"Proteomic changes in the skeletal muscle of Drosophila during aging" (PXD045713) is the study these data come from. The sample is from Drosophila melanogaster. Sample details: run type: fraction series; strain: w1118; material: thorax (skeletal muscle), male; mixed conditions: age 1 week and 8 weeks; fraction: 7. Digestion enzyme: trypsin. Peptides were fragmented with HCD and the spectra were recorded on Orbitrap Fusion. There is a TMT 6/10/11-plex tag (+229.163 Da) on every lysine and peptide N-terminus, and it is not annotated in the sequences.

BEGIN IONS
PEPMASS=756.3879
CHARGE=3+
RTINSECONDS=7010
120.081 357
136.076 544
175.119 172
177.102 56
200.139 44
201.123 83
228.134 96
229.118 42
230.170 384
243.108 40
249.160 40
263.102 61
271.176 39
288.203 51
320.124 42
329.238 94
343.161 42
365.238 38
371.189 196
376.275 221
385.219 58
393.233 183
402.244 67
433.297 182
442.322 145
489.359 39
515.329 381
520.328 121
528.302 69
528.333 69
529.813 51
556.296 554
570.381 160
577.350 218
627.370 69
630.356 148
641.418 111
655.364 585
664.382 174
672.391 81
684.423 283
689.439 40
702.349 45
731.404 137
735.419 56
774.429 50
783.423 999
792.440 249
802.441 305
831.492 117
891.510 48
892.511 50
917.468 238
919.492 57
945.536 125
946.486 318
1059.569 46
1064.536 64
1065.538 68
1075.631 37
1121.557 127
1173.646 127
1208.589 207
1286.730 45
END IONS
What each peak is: 120.08 imm(F), 136.08 imm(Y), 175.12 y1, 200.14 int. VQ-CO, 201.12 int. LS, 228.13 int. VQ, 229.12 int. DL, 230.17 tag ion, 263.10 int. FD, 271.18 y2-NH3, 288.20 y2, 320.12 int. GFD, 343.16 int. DLN, 365.24 a1, 385.22 y3-NH3, 393.23 b1, 402.24 y3, 515.33 y4, 528.30 a2, 556.30 b2, 627.37 a3, 630.36 y5, 655.36 b3, 731.40 y6, 783.42 b4, 802.44 y7, 917.47 y8, 946.49 b5, 1059.57 b6, 1064.54 y9, 1065.54 y9 isotope, 1121.56 y10, 1208.59 y11
Matches: {"YYVQYLSGFDATDLNIR": "99%"}
Theoretical neutral mass: 2266.1473 Da | From protein: Membrane-associated protein Hem (Hem, P55162) | Observed mass: 2266.142 Da | Order taken from the database: none